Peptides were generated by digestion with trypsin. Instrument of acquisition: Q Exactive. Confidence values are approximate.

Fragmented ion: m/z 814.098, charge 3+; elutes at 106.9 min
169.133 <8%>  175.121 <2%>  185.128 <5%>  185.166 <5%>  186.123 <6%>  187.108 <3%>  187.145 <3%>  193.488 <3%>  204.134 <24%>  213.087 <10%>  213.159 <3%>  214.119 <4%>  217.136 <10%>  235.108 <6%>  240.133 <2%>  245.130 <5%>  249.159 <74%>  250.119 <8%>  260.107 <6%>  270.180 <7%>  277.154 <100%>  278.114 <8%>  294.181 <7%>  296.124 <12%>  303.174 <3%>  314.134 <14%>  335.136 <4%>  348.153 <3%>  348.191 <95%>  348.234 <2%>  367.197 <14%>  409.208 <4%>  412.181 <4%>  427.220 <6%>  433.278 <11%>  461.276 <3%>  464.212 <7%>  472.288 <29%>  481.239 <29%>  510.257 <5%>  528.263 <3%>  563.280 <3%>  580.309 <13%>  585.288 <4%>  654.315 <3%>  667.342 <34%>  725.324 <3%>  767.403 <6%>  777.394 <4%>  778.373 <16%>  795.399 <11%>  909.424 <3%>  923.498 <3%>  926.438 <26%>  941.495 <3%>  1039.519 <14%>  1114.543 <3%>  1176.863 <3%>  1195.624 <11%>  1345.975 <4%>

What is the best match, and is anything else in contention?
IYAIPDTLTGSLGVIMQSVNYGK - 0.99

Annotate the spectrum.
204.134 y2; 367.197 y3; 481.239 y4; 580.309 y5; 667.342 y6; 795.399 y7; 926.438 y8; 1039.519 y9; 277.154 b2; 348.191 b3; 461.276 b4; 186.123 y2-H2O; 187.108 y2-NH3; 464.212 y4-NH3; 563.280 y5-NH3; 778.373 y7-NH3; 249.159 a2; 433.278 a4; 185.128 internal-AI; 185.166 internal-VI-CO; 213.087 internal-PD; 213.159 internal-VI; 214.119 internal-VN; 217.136 internal-IM-CO; 235.108 internal-YA; 245.130 internal-IM; 250.119 internal-NY-CO; 260.107 internal-MQ; 270.180 internal-LGV; 278.114 internal-NY; 296.124 internal-PDT-H2O; 314.134 internal-PDT; 335.136 internal-NYG; 427.220 internal-IPDT; 528.263 internal-PDTLT; 585.288 internal-PDTLTG